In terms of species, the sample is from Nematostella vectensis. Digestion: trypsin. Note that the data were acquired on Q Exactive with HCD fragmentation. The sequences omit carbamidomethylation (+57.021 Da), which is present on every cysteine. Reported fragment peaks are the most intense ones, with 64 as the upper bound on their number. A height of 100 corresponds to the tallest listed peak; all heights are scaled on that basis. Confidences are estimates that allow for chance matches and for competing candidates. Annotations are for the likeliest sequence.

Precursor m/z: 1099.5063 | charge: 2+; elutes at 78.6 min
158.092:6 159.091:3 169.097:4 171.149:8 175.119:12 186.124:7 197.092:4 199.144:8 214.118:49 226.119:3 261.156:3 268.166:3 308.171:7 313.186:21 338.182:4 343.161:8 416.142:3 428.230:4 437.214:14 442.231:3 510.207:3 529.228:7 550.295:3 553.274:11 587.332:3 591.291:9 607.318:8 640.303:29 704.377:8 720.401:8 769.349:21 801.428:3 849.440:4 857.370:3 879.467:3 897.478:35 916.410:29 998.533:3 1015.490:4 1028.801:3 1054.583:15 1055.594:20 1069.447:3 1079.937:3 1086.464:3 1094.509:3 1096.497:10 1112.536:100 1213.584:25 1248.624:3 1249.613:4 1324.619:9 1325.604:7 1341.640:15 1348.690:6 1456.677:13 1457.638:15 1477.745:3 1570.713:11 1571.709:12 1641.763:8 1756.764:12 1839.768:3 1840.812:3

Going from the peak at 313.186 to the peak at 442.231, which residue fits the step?
The separation is 129.045, consistent with glutamate (E) at residue mass 129.043.

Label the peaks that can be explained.
* 175.119 = y1
* 338.182 = y2
* 553.274 = y4
* 640.303 = y5
* 769.349 = y6
* 916.410 = y7
* 1015.490 = y8
* 1112.536 = y9
* 1213.584 = y10
* 1341.640 = y11
* 1456.677 = y12
* 1570.713 = y13
* 1641.763 = y14
* 1756.764 = y15
* 214.118 = b2
* 313.186 = b3
* 442.231 = b4
* 857.370 = b8
* 1086.464 = b10
* 158.092 = y1-NH3
* 1094.509 = y9-H2O
* 1324.619 = y11-NH3
* 197.092 = b2-NH3
* 1069.447 = b10-NH3
* 186.124 = a2
* 343.161 = NVE internal
* 416.142 = DAND internal
* 1571.709 = y13 13C

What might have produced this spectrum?
VNVEDANDQTPVFESSQYR
Estimated confidence: confident

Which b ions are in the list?
b2, b3, b4, b8 and b10.

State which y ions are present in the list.
y1, y2, y4, y5, y6, y7, y8, y9, y10, y11, y12, y13, y14 and y15.